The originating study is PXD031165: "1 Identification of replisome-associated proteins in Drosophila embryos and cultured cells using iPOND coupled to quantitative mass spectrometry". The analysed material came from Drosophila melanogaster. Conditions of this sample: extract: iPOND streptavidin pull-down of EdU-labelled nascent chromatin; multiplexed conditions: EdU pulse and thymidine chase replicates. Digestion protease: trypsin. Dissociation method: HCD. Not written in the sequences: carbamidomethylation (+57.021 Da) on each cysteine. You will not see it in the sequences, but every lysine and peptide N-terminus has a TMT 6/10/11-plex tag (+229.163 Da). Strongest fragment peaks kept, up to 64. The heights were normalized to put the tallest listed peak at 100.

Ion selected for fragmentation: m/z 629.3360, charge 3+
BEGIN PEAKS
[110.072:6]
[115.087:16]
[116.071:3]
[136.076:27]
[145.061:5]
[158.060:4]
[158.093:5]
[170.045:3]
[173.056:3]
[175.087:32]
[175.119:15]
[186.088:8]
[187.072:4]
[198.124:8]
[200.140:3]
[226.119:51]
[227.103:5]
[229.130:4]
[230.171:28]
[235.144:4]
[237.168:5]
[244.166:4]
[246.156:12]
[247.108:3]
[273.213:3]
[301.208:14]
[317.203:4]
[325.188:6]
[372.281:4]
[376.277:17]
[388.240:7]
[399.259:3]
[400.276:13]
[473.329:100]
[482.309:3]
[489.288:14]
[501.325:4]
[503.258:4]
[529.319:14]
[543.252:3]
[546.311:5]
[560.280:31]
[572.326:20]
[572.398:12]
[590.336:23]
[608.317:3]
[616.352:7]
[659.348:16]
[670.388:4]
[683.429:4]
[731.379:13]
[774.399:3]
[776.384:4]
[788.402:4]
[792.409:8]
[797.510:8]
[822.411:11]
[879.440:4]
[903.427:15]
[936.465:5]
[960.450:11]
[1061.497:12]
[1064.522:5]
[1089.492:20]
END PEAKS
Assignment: AVESN[Deamidated]GDGEPQVPK
Match probability: 99%
Precursor mass error: +1.4 ppm | Bond coverage: 12 of 13 | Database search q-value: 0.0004 | Protein match: Chromosomal protein D1 (D1, P22058) | Order taken from the database: P10-Q11
Fragment annotation: intact tag (230.171), y2²⁺ (237.168), a1 (273.213), b1 (301.208), int(PQV) (325.188), a2 (372.281), y1 (376.277), y5²⁺ (399.259), b2 (400.276), y2 (473.329), a3 (501.325), b3 (529.319), y3 (572.398), b4 (616.352), y4-NH3 (683.429), b5 (731.379), b6 (788.402), y5 (797.510), b7 (903.427), b8 (960.450), a9 (1061.497), b9 (1089.492)